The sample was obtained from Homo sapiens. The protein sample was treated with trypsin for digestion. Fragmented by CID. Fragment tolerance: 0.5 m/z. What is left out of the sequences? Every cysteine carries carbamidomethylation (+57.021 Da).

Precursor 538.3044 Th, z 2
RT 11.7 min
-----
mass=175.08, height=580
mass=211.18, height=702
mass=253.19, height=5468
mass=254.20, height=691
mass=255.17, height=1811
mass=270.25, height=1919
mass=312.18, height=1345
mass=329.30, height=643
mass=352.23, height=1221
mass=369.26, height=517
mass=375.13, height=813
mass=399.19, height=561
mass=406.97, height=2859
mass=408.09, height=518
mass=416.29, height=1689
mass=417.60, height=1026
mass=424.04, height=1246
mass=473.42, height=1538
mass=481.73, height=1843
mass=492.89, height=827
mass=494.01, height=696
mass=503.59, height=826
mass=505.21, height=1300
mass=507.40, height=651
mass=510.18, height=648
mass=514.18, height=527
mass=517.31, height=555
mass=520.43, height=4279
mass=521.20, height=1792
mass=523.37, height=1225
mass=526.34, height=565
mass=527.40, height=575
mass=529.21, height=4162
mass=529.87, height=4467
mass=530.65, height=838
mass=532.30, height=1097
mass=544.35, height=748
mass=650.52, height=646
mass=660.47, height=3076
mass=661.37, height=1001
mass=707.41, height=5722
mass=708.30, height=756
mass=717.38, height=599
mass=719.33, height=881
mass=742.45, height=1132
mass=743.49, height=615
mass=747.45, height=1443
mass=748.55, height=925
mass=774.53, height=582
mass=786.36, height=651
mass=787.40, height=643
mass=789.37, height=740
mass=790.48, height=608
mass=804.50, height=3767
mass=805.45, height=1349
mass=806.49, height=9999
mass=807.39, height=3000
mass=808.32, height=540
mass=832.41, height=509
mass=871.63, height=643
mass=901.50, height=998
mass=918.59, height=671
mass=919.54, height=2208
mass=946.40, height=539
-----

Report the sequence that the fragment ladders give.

Taking the precursor at m/z 538.3044 with its charge of 2+, we get a neutral mass of 1074.594 Da.

y ladder (C-terminus first), start = water + proton (19.018):
y1 175.08: +156.06 = R
y3 329.30: +154.22 = possibly G + P (order not shown)
y4 416.29: +86.99 = S
y5 544.35: +128.06 = K/Q
y6 707.41: +163.06 = Y
y7 806.49: +99.08 = V
From the last y ion to the intact peptide (MH+): 269.11 = possibly L/I + R (order not shown)

b ladder from the N-terminus, baseline proton = 1.007:
b2 270.25: +269.24 = possibly L/I + R (order not shown)
b3 369.26: +99.01 = V
b4 532.30: +163.04 = Y
b5 660.47: +128.17 = K/Q
b6 747.45: +86.98 = S
b7 804.50: +57.05 = G
b8 901.50: +97.00 = P
Gap between the last b ion and the whole peptide (MH+, less water): 156.09 = R

These singly charged ions give only part of the sequence: [269.24 Da]VY(K/Q)SGPR.

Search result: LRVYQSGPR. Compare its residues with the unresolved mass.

- LR: calculated 269.185, observed 269.24
Its calculated mass is 1074.593 Da, and the precursor gives 1074.594.

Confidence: 99%
Identified fragments:
806.49 → y7
707.41 → y6
253.19 → b2-17
529.21 → parent-18^2
804.50 → b7
660.47 → b5
807.39 → y7+i
270.25 → b2
481.73 → y8^2
255.17 → y2-17
416.29 → y4
747.45 → b6
805.45 → b7+i
312.18 → y3-17
352.23 → b3-17
532.30 → b4
661.37 → b5+i
901.50 → b8
708.30 → y6+i
544.35 → y5
789.37 → y7-17
329.30 → y3
175.08 → y1
527.40 → y5-17
526.34 → y5-18
399.19 → y4-17
369.26 → b3